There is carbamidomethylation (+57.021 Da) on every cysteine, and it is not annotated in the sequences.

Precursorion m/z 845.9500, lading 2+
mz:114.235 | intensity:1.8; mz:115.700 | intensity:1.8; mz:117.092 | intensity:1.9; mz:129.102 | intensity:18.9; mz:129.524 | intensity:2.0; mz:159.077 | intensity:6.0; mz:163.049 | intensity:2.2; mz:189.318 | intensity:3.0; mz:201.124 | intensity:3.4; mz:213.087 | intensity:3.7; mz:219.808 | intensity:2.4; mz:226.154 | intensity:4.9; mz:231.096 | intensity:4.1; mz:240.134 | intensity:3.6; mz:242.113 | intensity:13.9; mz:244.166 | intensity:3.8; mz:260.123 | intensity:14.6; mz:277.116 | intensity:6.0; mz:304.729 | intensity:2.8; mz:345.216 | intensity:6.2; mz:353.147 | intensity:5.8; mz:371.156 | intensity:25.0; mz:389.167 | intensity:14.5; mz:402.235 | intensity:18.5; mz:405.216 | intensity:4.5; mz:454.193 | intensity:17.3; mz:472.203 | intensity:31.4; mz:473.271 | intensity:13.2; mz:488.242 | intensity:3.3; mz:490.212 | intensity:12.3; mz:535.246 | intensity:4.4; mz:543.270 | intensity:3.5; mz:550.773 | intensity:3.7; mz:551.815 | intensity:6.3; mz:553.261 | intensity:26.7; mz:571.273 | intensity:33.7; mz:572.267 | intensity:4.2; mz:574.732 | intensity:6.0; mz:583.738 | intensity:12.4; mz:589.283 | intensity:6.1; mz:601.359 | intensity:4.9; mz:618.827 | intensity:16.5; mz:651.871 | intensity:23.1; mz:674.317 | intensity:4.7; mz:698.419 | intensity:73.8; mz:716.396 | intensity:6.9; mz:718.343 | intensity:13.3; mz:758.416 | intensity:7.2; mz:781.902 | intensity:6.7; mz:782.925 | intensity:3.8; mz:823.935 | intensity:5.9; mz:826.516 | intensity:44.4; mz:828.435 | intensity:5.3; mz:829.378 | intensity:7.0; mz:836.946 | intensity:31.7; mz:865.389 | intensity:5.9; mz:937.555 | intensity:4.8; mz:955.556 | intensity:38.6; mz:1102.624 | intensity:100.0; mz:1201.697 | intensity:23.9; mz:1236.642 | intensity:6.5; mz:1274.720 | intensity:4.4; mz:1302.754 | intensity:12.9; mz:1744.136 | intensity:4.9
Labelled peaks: 1102.624 = y10, 698.419 = y7, 826.516 = y8, 955.556 = y9, 571.273 = b6-H2O, 836.946 = parent-H2O(2+), 472.203 = b5-H2O, 371.156 = b4-H2O, 1201.697 = y11, 651.871 = y12(2+), 129.102 = y1-H2O, 402.235 = y4, 260.123 = b3, 389.167 = b4, 242.113 = b3-H2O, 718.343 = b7-H2O, 473.271 = y5, 1302.754 = y12, 490.212 = b5, 758.416 = y14-NH3(2+), 716.396 = y13(2+), 551.815 = y10(2+), 345.216 = y3, 589.283 = b6, 277.116 = FE internal, 159.077 = b2, 865.389 = b8, 601.359 = y6, 226.154 = KP internal, 937.555 = y9-H2O, 405.216 = FEK internal, 231.096 = TE internal, 213.087 = TE-H2O internal, 201.124 = TV internal, 488.242 = b9-H2O(2+)
Top candidate: TGTETVFEKPKAGPTK (98%)
Mass error: -4.9 ppm
Intensity explained: 79%
Cleavages seen: 12 of 15

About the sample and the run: Sample source (organism): Homo sapiens. Digest: trypsin. These are HCD spectra.